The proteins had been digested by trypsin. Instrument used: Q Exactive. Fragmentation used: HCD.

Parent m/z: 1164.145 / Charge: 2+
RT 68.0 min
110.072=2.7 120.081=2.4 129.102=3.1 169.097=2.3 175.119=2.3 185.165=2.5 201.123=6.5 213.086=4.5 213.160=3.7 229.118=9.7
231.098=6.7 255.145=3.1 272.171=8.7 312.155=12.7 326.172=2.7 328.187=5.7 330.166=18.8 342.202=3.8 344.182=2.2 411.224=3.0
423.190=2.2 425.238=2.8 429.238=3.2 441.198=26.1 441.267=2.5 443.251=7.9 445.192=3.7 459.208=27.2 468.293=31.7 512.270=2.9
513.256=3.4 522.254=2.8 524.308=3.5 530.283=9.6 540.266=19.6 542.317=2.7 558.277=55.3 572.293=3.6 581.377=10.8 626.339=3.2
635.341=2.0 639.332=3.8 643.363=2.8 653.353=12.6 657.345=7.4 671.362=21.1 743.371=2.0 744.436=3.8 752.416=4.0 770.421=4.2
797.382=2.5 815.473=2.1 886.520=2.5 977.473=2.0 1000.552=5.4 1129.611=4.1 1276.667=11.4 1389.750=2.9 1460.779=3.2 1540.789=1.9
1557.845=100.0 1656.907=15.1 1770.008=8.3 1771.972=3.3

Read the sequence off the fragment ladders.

The precursor, m/z 1164.145 with charge state 2+, has neutral mass 2326.275 Da.

The y series is read from the C-terminus and starts from water plus a proton (19.018):
y1 175.119: +156.101 = R
y2 272.171: +97.052 = P
y4 468.293: +196.122 = possibly P + V (order not shown)
y5 581.377: +113.084 = L/I
y6 744.436: +163.059 = Y
y7 815.473: +71.037 = A
y8 886.520: +71.047 = A
y9 1000.552: +114.032 = N
y10 1129.611: +129.059 = E
y11 1276.667: +147.056 = F
y12 1389.750: +113.083 = L/I
y13 1460.779: +71.029 = A
y14 1557.845: +97.066 = P
y15 1656.907: +99.062 = V
y16 1770.008: +113.101 = L/I
Subtract the last y ion from the whole peptide (MH+): 557.27 = residues not identified by this step

b series, reading in from the N-terminus, initial value a proton (1.007):
b2 229.118: +228.111 = possibly D + L/I, or E + V, or M + P (order not shown)
b3 330.166: +101.048 = T
b4 459.208: +129.042 = E
b5 558.277: +99.069 = V
b6 671.362: +113.085 = L/I
b7 770.421: +99.059 = V

From these steps alone: <228.111>TEVLVPALFENAAYL<196.122>PR. L stands for leucine or isoleucine, which have the same mass.

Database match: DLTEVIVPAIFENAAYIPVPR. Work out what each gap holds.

- DL: calculated 228.111, observed 228.111
- PV: calculated 196.121, observed 196.122
Whole peptide: calculated 2326.257 Da, measured 2326.275.

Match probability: 99%
Peak labels: 175.119 y1; 272.171 y2; 468.293 y4; 581.377 y5; 744.436 y6; 815.473 y7; 886.520 y8; 1000.552 y9; 1129.611 y10; 1276.667 y11; 1389.750 y12; 1460.779 y13; 1557.845 y14; 1656.907 y15; 1770.008 y16; 229.118 b2; 330.166 b3; 459.208 b4; 558.277 b5; 671.362 b6; 770.421 b7; 255.145 y2-17; 312.155 b3-18; 441.198 b4-18; 540.266 b5-18; 653.353 b6-18; 752.416 b7-18; 201.123 a2; 530.283 a5; 643.363 a6; 169.097 internal PA; 185.165 internal VI-28; 213.086 internal TE-18; 213.160 internal VI; 231.098 internal TE; 326.172 internal LTE-18; 342.202 internal EVI; 344.182 internal LTE; 443.251 internal LTEV; 120.081 imm(F)